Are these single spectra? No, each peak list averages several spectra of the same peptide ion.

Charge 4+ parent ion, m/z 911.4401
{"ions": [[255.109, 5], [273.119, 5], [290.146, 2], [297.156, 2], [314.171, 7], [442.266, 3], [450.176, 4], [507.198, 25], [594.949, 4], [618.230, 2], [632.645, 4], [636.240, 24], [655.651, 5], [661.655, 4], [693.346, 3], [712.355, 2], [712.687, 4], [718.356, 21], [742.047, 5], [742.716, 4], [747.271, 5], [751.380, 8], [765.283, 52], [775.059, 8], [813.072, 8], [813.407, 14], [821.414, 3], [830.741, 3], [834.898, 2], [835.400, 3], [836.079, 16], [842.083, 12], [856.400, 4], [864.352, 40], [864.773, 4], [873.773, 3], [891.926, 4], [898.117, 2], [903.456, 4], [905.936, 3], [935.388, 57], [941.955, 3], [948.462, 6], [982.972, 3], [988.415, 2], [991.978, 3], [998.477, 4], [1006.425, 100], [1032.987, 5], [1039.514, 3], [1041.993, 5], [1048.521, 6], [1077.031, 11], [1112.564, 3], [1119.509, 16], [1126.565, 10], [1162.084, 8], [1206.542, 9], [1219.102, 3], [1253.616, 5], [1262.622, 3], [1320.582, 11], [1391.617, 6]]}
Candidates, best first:
1) AELKPETQTGMHAHHNLSLGVANSIAAVEEGC[Carbamidomethyl]DR 99%
Chemical formula: C151H244N48O53S2
Calculated monoisotopic mass: 3641.7315 Da
Order taken from the database: A1-L3, P5-H15, D33-R34
Annotated peaks:
m/z 290.146: y2
m/z 450.176: y3
m/z 507.198: y4
m/z 636.240: y5
m/z 765.283: y6
m/z 864.352: y7
m/z 935.388: y8
m/z 1006.425: y9
m/z 1119.509: y10
m/z 1206.542: y11
m/z 1320.582: y12
m/z 1391.617: y13
m/z 314.171: b3
m/z 442.266: b4
m/z 834.898: b15^2
m/z 891.926: b16^2
m/z 594.949: b16^3
m/z 948.462: b17^2
m/z 632.645: b17^3
m/z 991.978: b18^2
m/z 661.655: b18^3
m/z 1048.521: b19^2
m/z 1077.031: b20^2
m/z 718.356: b20^3
m/z 1126.565: b21^2
m/z 751.380: b21^3
m/z 1162.084: b22^2
m/z 775.059: b22^3
m/z 1219.102: b23^2
m/z 813.072: b23^3
m/z 1262.622: b24^2
m/z 842.083: b24^3
m/z 903.456: b26^3
m/z 273.119: y2-NH3
m/z 618.230: y5-H2O
m/z 747.271: y6-H2O
m/z 988.415: y9-H2O
m/z 982.972: b18-H2O^2
m/z 1039.514: b19-H2O^2
m/z 1253.616: b24-H2O^2
m/z 813.407: b23^3 M+1
m/z 835.400: b15^2 M+1

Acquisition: Source organism: Escherichia coli. Fragmented by HCD.